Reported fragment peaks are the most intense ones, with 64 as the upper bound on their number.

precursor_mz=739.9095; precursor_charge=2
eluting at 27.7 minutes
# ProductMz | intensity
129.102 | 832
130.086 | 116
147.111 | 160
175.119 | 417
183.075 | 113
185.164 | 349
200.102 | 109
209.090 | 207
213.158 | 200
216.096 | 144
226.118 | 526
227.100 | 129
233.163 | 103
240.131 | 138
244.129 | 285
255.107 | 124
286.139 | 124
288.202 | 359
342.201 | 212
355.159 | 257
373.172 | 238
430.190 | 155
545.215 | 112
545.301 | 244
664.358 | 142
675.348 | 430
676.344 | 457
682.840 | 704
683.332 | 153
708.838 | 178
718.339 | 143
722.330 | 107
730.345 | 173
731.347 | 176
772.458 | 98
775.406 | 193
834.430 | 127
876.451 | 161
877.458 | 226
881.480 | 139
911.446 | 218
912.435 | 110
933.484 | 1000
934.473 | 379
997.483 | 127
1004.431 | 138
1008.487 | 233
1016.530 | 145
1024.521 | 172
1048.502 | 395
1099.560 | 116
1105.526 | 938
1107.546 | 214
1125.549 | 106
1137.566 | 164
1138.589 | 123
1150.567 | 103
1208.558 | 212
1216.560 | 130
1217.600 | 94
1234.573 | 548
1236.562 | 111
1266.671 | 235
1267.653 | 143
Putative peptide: IVELLNETEKYK
Probability correct: 90%
Lower-ranked matches: none
Modified residues: none | Formula: C67H111N15O22 | Calculated monoisotopic mass: 1477.8028 Da | Share of listed intensity explained: 16%
Ions assigned: 129.102 is y1-H2O | 130.086 is y1-NH3 | 147.111 is y1 | 185.164 is a2 | 213.158 is b2 | 342.201 is b3 | 911.446 is y7 | 1024.521 is y8 | 1266.671 is y10

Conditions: The proteins underwent trypsin digestion. Spectra were acquired by HCD fragmentation; the instrument was Orbitrap Fusion Lumos.